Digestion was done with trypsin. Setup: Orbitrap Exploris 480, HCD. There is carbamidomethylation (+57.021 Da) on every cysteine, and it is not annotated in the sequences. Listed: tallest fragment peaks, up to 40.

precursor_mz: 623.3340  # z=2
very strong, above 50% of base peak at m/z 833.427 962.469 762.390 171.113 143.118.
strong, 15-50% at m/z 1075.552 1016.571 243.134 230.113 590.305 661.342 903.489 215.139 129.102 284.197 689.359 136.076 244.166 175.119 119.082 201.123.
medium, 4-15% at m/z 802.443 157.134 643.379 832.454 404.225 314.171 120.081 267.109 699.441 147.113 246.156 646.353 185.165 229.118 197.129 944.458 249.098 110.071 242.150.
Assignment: AVLEATAWQTR
Chance of being right: 99%
Modified residues: none
Elemental formula: C55H88N16O17
Cleavages seen: 8 of 10
Observed mass: 1244.653 Da
Peak assignments:
143.12 a2
171.11 b2
175.12 y1
215.14 internal LE-CO
230.11 internal QT
243.13 internal LE
284.20 b3
314.17 internal LEA
404.23 y3
590.31 y4
661.34 y5
762.39 y6
833.43 y7
944.46 y8-H2O
962.47 y8
1075.55 y9